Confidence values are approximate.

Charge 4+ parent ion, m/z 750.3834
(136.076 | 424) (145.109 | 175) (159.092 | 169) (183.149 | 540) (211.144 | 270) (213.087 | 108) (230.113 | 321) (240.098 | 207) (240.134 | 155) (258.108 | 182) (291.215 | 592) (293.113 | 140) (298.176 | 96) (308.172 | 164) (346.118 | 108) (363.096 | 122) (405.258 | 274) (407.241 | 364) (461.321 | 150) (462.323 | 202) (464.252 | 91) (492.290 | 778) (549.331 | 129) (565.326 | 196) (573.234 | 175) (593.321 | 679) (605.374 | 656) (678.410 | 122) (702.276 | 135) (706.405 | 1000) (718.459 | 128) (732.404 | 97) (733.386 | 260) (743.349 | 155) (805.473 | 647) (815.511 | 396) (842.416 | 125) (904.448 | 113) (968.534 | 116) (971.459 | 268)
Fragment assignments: y1 291.215; y2 405.258; y3 492.290; y4 605.374; y5 718.459; y6 815.511; b1 308.172; b2 407.241; b3 593.321; b4 706.405; b5 805.473; b6 968.534; a3 565.326; a4 678.410; internal PL-28 183.149; internal PL 211.144; internal EQ-28 230.113; internal EQ-18 240.098; internal EQ 258.108; internal YE 293.113; internal PLS 298.176; internal SC[Carbamidomethyl]D 363.096; internal PLSC[Carbamidomethyl]D 573.234; internal PLSC[Carbamidomethyl]DE 702.276; immonium Y 136.076; immonium W 159.092; tag ion 145.109
Potential peptides: {"[iTRAQ4plex]-YVWLVYEQEQPLSC[Carbamidomethyl]DEPILSNK[iTRAQ4plex]": "secure"}
Theoretical neutral mass: 2997.5037 Da
Share of listed intensity explained: 82%
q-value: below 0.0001
Order not fixed by the main ion series: E7-E16

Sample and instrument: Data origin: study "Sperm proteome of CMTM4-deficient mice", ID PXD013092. The specimen is from Mus musculus. Digestion protease: trypsin. Instrument: Q Exactive.